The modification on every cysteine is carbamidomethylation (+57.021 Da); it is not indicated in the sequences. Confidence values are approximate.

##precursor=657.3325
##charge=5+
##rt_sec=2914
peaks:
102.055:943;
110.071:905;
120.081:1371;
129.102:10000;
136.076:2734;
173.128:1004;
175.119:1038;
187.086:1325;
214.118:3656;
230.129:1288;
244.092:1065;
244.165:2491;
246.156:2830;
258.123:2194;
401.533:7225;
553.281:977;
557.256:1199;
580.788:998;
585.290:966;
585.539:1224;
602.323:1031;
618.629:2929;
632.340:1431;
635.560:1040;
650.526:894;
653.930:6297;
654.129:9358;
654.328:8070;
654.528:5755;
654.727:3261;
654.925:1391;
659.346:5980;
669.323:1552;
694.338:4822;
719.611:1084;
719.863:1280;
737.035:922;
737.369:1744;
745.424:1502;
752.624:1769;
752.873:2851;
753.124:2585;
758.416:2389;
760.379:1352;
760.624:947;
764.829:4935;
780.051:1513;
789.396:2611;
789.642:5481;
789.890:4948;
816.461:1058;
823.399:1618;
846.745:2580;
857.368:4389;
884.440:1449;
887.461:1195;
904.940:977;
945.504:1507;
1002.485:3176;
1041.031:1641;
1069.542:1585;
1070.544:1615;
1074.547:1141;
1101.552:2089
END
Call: KFDQLLAEEKNISSKYADERDRAEAEAR [good, 90%]
PTMs: none
Formula: C139H224N42O50
Precursor mass error: -0.5 ppm
Intensity explained: 43%
Bonds covered: 11 of 27
Protein: Myosin-11 (MYH11, P35749)
Position in protein: 1452-1479
Ion assignments:
- prec-NH3^5+ M+1, 654.129
- prec-NH3^5+ M+2, 654.328
- y10^3+, 401.533
- prec-NH3^5+, 653.930
- prec-NH3^5+ M+3, 654.528
- y18^3+, 694.338
- y16^3+, 618.629
- y2, 246.156
- Y immonium, 136.076
- y22^3+, 846.745
- b19^3+, 737.369
- b18^2+, 1041.031
- y20^3+, 780.051
- b8, 945.504
- b6, 745.424
- y23^3+, 884.440
- b5, 632.340
- F immonium, 120.081
- b9, 1074.547
- b7, 816.461
- y1, 175.119
- E immonium, 102.055
- y19^3+, 737.035

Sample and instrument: Origin (species): Homo sapiens. The sample: run type: fraction series; material: ureter tissue; clinical group: healthy; extract: whole tissue protein extract, OFFGel isoelectric focusing prefractionation, tryptic digest; method: Q Exactive, 120 min reversed-phase gradient, DDA; fraction: OFFGel fraction 9. Proteolysis: trypsin. Precursors were fragmented using HCD.